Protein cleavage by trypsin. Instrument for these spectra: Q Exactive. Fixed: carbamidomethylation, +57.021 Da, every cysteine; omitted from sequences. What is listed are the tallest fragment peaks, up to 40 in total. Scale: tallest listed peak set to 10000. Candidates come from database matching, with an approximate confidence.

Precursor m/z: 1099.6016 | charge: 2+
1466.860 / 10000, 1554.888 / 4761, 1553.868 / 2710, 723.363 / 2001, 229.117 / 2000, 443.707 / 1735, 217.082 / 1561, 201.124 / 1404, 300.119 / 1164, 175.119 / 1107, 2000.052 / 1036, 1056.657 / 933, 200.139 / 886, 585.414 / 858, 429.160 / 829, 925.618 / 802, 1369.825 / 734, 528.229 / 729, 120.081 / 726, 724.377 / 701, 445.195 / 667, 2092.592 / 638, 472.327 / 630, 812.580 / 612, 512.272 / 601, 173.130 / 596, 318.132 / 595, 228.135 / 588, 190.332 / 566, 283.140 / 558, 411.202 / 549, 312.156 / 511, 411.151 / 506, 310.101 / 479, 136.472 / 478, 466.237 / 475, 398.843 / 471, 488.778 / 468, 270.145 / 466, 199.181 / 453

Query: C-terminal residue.
The residue is arginine (R).

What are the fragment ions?
1466.860 -> y13, 1553.868 -> y14, 229.117 -> b2, 217.082 -> int TD, 201.124 -> a2, 300.119 -> int TDT-H2O, 175.119 -> y1, 1056.657 -> y9, 200.139 -> int NL-CO, 585.414 -> y5, 925.618 -> y8, 1369.825 -> y12, 528.229 -> b5-H2O, 445.195 -> b4, 472.327 -> y4, 318.132 -> int TDT, 228.135 -> int NL, 283.140 -> int PGQ, 411.202 -> int PGQQ, 312.156 -> b3-H2O

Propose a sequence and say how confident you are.
VETDTVSPGQQMNLLLALLR - 99%

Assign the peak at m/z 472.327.
m/z 472.327 is y4: the last 4 residues (ALLR), charge 1+.

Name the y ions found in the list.
y1, y4, y5, y8, y9, y12, y13 and y14.

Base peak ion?
The peak at m/z 1466.860 belongs to y13, i.e. the last 13 residues (PGQQMNLLLALLR), charge 1+.

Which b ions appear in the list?
b2 and b4.